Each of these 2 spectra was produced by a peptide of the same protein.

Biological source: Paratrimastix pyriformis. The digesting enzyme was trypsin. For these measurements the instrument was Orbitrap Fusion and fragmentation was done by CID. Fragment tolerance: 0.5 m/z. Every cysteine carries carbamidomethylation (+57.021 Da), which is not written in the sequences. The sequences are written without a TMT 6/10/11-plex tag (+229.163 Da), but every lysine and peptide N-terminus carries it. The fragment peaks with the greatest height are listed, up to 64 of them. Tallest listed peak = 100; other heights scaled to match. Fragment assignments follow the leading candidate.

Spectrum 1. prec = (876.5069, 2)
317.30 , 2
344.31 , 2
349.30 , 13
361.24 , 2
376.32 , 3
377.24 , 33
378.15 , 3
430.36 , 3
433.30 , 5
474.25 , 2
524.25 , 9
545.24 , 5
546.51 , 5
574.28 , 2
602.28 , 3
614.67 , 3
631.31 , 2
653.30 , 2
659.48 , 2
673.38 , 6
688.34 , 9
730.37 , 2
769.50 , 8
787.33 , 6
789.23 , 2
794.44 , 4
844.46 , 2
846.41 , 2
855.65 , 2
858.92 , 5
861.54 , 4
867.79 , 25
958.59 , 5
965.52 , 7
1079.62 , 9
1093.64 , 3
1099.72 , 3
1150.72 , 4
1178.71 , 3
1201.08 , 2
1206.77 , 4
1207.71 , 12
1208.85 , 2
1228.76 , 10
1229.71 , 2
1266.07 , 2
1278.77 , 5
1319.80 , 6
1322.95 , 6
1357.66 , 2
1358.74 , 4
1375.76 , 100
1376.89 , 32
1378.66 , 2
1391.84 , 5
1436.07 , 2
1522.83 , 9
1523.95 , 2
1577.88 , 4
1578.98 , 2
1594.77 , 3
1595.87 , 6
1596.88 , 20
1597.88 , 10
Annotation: y1+ +K at 376.32, y2+ +G at 433.30, y4+ +LL at 659.48, y8+ at 958.59, y12+ at 1322.95, b1+ +S at 317.30, b2+ +I at 430.36, b4+ +GS at 574.28, b5+ +G at 631.31, b6+ +Y at 794.44, b10+ at 1093.64, b11+ +L at 1206.77, b12+ +L at 1319.80, b13-H2O+ at 1358.74, precursor-H2O++ at 867.79
Interpretation: SIGSGYGGNALLGK
Confidence: almost certain
Other candidates: none in contention

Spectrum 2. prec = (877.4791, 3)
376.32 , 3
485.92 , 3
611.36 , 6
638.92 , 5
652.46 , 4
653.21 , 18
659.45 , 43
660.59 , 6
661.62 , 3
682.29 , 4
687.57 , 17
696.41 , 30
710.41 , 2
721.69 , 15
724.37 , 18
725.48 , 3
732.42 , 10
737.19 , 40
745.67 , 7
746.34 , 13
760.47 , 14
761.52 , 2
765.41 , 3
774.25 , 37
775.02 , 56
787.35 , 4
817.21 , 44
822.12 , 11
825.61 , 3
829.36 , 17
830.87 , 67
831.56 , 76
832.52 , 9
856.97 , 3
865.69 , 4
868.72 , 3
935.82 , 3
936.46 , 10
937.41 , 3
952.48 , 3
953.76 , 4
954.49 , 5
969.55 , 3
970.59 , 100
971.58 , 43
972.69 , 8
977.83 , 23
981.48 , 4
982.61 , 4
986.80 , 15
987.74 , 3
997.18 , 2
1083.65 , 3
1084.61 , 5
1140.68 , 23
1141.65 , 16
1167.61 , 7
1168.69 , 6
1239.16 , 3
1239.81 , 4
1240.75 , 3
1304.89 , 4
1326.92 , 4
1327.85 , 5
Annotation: y1+ +K at 376.32, y4+ +PGE at 659.45, y5+ +T at 760.47, y7+ +PL at 970.59, y7++ at 485.92, y8+ +L at 1083.65, y9+ +G at 1140.68, y10+ +V at 1239.81, y11+ +S at 1326.92, y12++ +H at 732.42, y13++ +W at 825.61, b3+ +AYF at 611.36, b4+ +L at 724.37, b6+ +PC at 981.48, b7+ +W at 1167.61, b8++ +H at 653.21, b10++ +SV at 746.34, b11++ +G at 774.25, b12++ +L at 830.87, b14++ +PL at 936.46, b15++ +T at 986.80, b9-H2O++ at 687.57, b11-H2O++ at 765.41, b12-H2O++ at 822.12, b9++ or a4+ at 696.41, y4+ 13C at 660.59, b4+ 13C at 725.48, y5+ 13C at 761.52, y7+ 13C at 971.58, y9+ 13C at 1141.65, b7+ 13C at 1168.69, y10+ 13C at 1240.75
Interpretation: AYFLPCWHSVGLPLTPGEK
Confidence: almost certain
Other candidates: none in contention

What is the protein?
phosphoenolpyruvate carboxykinase (GTP) (PAPYR_1883, A0ABQ8UUK3).

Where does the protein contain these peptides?
AYFLPCWHSVGLPLTPGEK (229-247), SIGSGYGGNALLGK (282-295).

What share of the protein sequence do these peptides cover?
33 of 732 residues, which is 5%.